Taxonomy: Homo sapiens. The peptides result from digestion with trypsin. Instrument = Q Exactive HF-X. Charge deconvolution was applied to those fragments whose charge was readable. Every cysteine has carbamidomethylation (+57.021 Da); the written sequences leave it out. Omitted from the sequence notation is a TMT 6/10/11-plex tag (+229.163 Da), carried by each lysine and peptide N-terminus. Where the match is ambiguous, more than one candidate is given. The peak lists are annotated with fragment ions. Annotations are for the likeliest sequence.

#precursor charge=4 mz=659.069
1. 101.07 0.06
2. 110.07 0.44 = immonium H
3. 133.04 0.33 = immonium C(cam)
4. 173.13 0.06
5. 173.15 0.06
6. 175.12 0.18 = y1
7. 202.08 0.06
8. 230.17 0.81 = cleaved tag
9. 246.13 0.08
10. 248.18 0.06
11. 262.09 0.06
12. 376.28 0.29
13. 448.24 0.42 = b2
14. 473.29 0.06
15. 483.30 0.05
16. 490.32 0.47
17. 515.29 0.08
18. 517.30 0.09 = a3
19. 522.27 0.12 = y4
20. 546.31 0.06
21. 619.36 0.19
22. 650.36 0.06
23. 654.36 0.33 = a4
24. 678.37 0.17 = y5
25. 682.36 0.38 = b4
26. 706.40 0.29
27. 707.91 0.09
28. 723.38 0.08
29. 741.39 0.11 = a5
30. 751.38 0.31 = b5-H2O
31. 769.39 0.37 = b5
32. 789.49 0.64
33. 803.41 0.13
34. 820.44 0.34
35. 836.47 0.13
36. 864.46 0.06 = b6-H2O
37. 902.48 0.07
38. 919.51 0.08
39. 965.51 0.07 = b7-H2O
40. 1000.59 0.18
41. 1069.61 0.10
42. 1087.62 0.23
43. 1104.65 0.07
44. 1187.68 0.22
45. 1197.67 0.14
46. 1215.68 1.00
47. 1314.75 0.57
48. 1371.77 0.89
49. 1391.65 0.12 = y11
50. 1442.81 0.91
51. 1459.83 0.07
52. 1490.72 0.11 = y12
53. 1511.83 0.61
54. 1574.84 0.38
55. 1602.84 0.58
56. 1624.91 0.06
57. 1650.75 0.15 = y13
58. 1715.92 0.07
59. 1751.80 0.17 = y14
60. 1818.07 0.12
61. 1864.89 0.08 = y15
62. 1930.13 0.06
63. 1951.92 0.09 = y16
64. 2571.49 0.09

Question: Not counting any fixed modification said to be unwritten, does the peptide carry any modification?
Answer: No, none.

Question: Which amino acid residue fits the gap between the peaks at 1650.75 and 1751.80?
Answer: Observed difference: 101.05. Matching residue: threonine (T). Residue mass: 101.05.

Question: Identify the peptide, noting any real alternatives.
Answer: MSPHSLTCVTSSHWDRPYSR (high)

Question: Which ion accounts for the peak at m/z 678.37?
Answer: The signal at m/z 678.37 corresponds to y5, namely the last 5 residues (RPYSR), charge 1+.